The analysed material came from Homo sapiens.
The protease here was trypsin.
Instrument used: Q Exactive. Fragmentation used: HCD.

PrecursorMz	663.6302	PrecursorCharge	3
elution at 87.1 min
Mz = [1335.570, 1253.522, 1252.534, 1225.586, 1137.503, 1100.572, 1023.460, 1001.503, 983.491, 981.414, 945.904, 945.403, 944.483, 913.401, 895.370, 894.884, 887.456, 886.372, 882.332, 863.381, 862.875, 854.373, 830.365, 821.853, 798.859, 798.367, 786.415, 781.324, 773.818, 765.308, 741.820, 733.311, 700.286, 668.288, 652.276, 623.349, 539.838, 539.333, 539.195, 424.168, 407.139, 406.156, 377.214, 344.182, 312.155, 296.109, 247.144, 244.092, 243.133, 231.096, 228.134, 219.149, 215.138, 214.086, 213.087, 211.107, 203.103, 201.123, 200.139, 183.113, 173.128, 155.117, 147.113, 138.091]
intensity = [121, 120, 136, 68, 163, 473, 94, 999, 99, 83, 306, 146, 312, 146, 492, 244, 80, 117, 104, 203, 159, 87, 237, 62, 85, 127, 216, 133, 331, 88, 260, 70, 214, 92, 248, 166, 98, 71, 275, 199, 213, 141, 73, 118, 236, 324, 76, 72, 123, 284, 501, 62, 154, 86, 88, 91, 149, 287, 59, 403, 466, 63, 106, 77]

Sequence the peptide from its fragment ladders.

A precursor at m/z 663.6302 with charge 3+ means a neutral mass of 1987.869 Da.

Here is the y series, read from the C-terminus and starting from water plus a proton (19.018):
y1 147.113: +128.095 = K
y2 296.109: +148.996 = C(+45.99)
y3 424.168: +128.059 = Q
y4 539.195: +115.027 = D
y5 652.276: +113.081 = L/I
y6 781.324: +129.048 = E
y7 895.370: +114.046 = N
y8 1023.460: +128.090 = K
y9 1137.503: +114.043 = N
y10 1252.534: +115.031 = D
How far from the last y ion to MH+? 736.34 = an unassigned stretch

These singly charged ions give only part of the sequence: {736.34}DNKNELDQC[Methylthio]K. L = Leu or Ile.

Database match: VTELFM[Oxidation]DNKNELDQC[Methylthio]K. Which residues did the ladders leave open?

The gap of 736.34 is VTELFM[Oxidation], calculated 736.347.
Its calculated mass is 1987.869 Da, and the precursor gives 1987.869.

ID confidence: high
Peak labels: y7 = 895.370 | a2 = 173.128 | b2-18 = 183.113 | y12^2 = 773.818 | y2 = 296.109 | y15^2 isotope = 945.904 | b2 = 201.123 | internal TE = 231.096 | y4 = 539.195 | y12-64^2 = 741.820 | y5 = 652.276 | y14^2 = 894.884 | y13^2 = 830.365 | b3-18 = 312.155 | y11^2 = 700.286 | y3-17 = 407.139 | y3 = 424.168 | y9 = 1137.503 | internal EL-28 = 215.138 | internal TE-28 = 203.103 | y15^2 = 945.403 | y3-18 = 406.156 | y10 = 1252.534 | y6 = 781.324 | y13-64^2 = 798.367 | internal EL = 243.133 | y11-64 = 1335.570 | internal TEL = 344.182 | y14-17^2 = 886.372 | y1 = 147.113 | y8 = 1023.460 | y11-64^2 = 668.288 | internal TE-18 = 213.087 | y12-17^2 = 765.308 | internal NE = 244.092 | y13-17^2 = 821.853